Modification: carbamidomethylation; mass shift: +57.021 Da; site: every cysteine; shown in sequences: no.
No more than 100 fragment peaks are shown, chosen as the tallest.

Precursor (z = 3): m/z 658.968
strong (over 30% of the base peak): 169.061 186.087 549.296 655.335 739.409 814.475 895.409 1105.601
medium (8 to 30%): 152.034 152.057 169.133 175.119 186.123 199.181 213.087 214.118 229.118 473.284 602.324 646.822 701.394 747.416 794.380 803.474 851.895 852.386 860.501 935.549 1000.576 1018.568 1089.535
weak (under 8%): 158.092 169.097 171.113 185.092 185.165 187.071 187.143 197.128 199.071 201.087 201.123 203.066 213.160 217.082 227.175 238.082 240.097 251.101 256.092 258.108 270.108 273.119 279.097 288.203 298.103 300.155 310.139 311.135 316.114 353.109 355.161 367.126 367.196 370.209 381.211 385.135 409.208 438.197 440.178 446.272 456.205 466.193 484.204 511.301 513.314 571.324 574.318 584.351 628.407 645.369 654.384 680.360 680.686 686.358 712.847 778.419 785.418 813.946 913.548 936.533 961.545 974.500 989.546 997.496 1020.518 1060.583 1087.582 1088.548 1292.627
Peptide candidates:
1) GQSDYDPDYRNYNVLR (0.99)
PTMs: none
Molecular formula: C85H123N25O30
Calculated mass: 1973.8868 Da
Share of listed intensity explained: 47%
Bonds covered: 9 of 15
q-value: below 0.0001
Taxon: Ruegeria pomeroyi
Measured neutral mass: 1973.882 Da
Residues whose order the peaks leave open: G1-Q2, P7-D8, Y9-R10, N11-V14
Fragment ions: 158.09 = a2, 169.06 = b2-NH3, 175.12 = y1, 185.09 = int(DP-CO), 185.17 = int(VL-CO), 186.09 = b2, 186.12 = int(NV-CO), 203.07 = int(SD), 213.09 = int(DP), 213.16 = int(VL), 214.12 = int(NV), 251.10 = int(DY-CO), 256.09 = b3-NH3, 273.12 = b3, 279.10 = int(DY), 288.20 = y2, 549.30 = y8(2+), 646.82 = y10-NH3(2+), 655.34 = y10(2+), 712.85 = y11(2+), 778.42 = y6, 794.38 = y12(2+), 851.90 = y13(2+), 895.41 = y14(2+), 1292.63 = y10-NH3

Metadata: Species in the dataset: Alteromonas macleodii and Ruegeria pomeroyi DSS-3. Sample conditions: strain: DSS-3; material: cells; medium: glucose + acetate. The protease used was trypsin. The mass spectrometer was Orbitrap Fusion.